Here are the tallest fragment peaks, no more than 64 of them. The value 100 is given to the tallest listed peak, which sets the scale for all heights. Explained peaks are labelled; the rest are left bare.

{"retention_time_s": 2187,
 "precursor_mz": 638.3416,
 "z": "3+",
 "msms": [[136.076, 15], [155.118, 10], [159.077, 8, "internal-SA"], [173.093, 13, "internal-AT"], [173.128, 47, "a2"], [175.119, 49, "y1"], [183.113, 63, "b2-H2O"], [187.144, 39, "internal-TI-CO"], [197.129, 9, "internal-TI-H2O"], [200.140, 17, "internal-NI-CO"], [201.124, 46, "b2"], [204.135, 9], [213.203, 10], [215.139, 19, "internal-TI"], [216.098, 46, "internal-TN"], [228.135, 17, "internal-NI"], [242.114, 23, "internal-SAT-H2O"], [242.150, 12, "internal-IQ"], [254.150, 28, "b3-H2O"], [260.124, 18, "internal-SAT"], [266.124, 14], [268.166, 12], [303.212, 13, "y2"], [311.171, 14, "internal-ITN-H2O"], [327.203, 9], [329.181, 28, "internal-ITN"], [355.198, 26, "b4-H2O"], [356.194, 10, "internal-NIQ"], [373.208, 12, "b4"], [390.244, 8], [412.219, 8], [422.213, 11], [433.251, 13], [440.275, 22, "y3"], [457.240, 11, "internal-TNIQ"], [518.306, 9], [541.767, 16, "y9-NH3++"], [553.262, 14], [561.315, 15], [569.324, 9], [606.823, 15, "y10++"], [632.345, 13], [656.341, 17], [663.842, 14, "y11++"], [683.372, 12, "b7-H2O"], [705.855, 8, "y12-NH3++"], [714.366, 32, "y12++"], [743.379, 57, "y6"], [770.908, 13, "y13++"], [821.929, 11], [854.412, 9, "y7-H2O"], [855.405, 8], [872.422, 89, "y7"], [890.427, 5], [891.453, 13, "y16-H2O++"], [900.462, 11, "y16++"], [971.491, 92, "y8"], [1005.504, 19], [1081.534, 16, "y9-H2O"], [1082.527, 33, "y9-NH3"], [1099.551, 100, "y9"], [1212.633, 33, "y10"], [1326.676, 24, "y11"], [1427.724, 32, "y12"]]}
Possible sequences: {"LSATITNIQVESSEHKR": "99%"}
Modifications: none | Chemical formula: C80H137N25O29 | Precursor error: +0.8 ppm | Explained intensity: 84% | From protein: SUEL-type lectin domain-containing protein (DPMN_096339, A0A9D4L9P8) | Protein positions: 112-128 | Observed mass: 1912.003 Da

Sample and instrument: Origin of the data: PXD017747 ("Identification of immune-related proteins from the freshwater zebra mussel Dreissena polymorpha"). Organism of origin: Dreissena polymorpha. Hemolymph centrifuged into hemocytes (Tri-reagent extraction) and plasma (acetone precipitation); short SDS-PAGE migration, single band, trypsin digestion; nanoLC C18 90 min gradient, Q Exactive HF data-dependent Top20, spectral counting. Proteins were digested with trypsin. What were the spectra measured on? Q Exactive HF.